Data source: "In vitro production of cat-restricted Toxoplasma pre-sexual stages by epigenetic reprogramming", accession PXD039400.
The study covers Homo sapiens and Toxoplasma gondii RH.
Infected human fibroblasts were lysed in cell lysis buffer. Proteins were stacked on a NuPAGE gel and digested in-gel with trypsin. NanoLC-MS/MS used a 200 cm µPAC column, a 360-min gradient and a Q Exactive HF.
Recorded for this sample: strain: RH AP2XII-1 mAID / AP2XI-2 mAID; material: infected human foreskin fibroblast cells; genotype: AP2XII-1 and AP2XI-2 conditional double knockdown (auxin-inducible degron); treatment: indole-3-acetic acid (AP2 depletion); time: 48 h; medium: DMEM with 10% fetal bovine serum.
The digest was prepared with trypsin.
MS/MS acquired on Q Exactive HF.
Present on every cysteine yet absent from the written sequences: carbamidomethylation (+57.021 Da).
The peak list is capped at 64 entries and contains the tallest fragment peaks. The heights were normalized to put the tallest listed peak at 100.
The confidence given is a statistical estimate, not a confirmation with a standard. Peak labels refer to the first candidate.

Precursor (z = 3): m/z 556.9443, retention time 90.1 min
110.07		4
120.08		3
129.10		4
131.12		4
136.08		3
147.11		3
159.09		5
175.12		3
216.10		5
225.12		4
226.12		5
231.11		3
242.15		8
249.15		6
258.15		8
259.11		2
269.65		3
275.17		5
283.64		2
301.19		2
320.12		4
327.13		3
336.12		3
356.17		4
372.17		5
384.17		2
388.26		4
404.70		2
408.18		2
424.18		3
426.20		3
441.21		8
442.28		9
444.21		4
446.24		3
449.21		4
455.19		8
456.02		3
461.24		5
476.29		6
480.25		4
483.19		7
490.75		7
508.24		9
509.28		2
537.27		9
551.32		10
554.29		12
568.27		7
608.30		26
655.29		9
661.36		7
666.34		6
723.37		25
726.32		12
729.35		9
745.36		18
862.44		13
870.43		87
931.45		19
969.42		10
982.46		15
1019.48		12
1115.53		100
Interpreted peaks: 110.07 -> immonium H | 120.08 -> immonium F | 129.10 -> y1-H2O | 147.11 -> y1 | 159.09 -> immonium W | 226.12 -> b2 | 258.15 -> y2-H2O | 356.17 -> internal HFA | 424.18 -> b4-NH3 | 441.21 -> b4 | 444.21 -> y4-NH3 | 461.24 -> y4 | 537.27 -> b5-NH3 | 554.29 -> b5 | 608.30 -> y5 | 745.36 -> y6 | 931.45 -> y7 | 1115.53 -> y9
Sequence: PQTNIPSWHFANEK (99%)
Modified residues: none; Theoretical neutral mass: 1667.8056 Da; Mass error: +3.3 ppm; Intensity explained: 40%; Bond coverage: 8 of 13; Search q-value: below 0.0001; Protein's organism: Toxoplasma gondii; Precursor neutral mass: 1667.811 Da; Order taken from the database: P1-Q2, T3-N4, P6-S7, A11-E13
Probably mixed in: LQFGDYIQK [z=2] - 242.15 -> b2 | 275.17 -> y2 | 388.26 -> y3 | 551.32 -> y4 | 723.37 -> y6 | 870.43 -> y7